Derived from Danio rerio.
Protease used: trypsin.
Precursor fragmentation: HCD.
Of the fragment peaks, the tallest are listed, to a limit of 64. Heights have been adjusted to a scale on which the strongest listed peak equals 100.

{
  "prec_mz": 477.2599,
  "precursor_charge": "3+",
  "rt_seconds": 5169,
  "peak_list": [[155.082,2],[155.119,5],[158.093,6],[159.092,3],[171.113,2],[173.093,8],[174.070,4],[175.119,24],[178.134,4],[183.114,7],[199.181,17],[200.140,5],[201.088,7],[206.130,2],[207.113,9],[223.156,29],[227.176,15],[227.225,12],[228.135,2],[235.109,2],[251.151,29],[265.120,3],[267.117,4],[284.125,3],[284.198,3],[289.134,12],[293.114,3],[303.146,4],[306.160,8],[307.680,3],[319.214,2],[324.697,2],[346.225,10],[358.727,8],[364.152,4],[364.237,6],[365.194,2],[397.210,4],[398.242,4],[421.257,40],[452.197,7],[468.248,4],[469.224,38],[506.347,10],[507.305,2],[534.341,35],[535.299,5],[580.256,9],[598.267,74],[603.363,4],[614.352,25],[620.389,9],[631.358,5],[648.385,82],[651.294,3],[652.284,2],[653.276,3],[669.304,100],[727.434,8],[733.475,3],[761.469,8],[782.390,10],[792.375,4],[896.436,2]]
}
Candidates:
1. HILGLNIAEYMR: almost certain
Modified residues: none
Monoisotopic mass: 1428.7548 Da
Mass error: +2.2 ppm
Share of listed intensity explained: 82%
Cleavages seen: 10 of 11
Protein's organism: Danio rerio
Peaks accounted for: y1 = 175.119 | y2 = 306.160 | y3 = 469.224 | y4 = 598.267 | y5 = 669.304 | y6 = 782.390 | y7 = 896.436 | b2 = 251.151 | b3 = 364.237 | b4 = 421.257 | b5 = 534.341 | b6 = 648.385 | b6 2+ = 324.697 | b7 = 761.469 | y1-NH3 = 158.093 | y2-NH3 = 289.134 | y3-NH3 = 452.197 | y4-H2O = 580.256 | y5-H2O = 651.294 | y5-NH3 = 652.284 | b3-H2O = 346.225 | b6-NH3 = 631.358 | a2 = 223.156 | a5 = 506.347 | a6 = 620.389 | a7 = 733.475 | LG internal = 171.113 | AE-CO internal = 173.093 | IL-CO internal = 199.181 | LN-CO internal = 200.140 | AE internal = 201.088 | IL internal = 227.176 | LN internal = 228.135 | EY-CO internal = 265.120 | ILG internal = 284.198 | EY internal = 293.114 | AEY internal = 364.152 | LGLN internal = 398.242